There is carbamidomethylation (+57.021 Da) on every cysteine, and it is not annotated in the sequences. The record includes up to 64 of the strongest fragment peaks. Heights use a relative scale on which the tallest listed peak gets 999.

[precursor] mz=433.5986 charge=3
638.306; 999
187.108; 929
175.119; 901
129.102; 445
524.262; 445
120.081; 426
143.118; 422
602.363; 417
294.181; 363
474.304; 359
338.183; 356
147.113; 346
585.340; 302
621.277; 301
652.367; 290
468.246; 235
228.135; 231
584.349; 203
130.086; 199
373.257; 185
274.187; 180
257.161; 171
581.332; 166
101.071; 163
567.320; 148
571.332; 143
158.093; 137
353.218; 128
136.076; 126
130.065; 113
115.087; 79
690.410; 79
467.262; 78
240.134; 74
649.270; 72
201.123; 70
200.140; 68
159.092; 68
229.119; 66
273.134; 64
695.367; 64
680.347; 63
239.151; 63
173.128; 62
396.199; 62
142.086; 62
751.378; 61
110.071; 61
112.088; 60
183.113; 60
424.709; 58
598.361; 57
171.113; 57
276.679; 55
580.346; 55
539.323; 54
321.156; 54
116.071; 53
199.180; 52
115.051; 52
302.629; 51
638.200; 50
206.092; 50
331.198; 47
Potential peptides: {"QKLDIVQTVVR": "99%"}
Chemical formula: C57H103N17O17
Monoisotopic mass: 1297.7718 Da
Error: +1.7 ppm
Intensity explained: 37%
Backbone bonds with an ion: 7 of 10
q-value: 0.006
Taxon: Neurospora crassa
Observed mass: 1297.774 Da
Peaks accounted for: a1 = 101.071 | R-NH3 immonium = 112.088 | b2-H2O^2 = 120.081 | y1-NH3 = 158.093 | y1 = 175.119 | b2-H2O = 239.151 | b2-NH3 = 240.134 | b2 = 257.161 | y2 = 274.187 | b3-NH3 = 353.218 | y3 = 373.257 | b4-H2O = 467.262 | b4-NH3 = 468.246 | y4 = 474.304 | b5-H2O = 580.346 | b5-NH3 = 581.332 | y5-H2O = 584.349 | y5-NH3 = 585.340 | b5 = 598.361 | y5 = 602.363

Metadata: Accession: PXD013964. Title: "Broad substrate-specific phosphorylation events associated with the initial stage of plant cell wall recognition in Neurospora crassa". The sample was taken from Neurospora crassa. Conditions of this sample: strain: FGSC 2489; genotype: wild type; medium: Vogel's salts, pre-grown on 2% sucrose; treatment: cellobiose; dose: 0.5%; time: 2 minute. Cleavage enzyme: trypsin. Note that the instrument was Q Exactive.